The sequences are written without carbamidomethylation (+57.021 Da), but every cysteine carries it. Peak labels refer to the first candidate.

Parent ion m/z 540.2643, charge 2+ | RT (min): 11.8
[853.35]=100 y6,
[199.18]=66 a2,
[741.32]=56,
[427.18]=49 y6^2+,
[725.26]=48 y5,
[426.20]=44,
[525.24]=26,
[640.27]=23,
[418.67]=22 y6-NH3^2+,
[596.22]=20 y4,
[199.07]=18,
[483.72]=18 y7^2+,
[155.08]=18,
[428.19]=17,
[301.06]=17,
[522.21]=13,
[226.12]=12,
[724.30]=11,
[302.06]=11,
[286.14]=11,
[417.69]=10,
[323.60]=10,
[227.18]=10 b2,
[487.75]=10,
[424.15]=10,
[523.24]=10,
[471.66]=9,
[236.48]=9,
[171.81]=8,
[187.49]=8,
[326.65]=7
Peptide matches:
* LIKECCEK | high, 99%
Formula: C44H78N12O15S2
Theoretical neutral mass: 1078.5151 Da
Precursor mass error: -1.0 ppm
Precursor neutral mass: 1078.514 Da

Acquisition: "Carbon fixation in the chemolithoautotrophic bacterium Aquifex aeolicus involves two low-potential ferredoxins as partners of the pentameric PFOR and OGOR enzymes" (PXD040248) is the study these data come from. Organism of origin: Aquifex aeolicus. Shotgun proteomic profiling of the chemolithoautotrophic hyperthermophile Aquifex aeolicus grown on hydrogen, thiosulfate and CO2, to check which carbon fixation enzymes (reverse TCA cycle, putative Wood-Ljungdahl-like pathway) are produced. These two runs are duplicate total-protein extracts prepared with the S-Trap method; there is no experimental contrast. Sample details: strain: VF5; material: cells; medium: SME mineral medium with H2/CO2 and thiosulfate; time: late exponential phase; extract: soluble fraction. The enzyme used for digestion was trypsin. How were the spectra acquired? On Q Exactive, using HCD.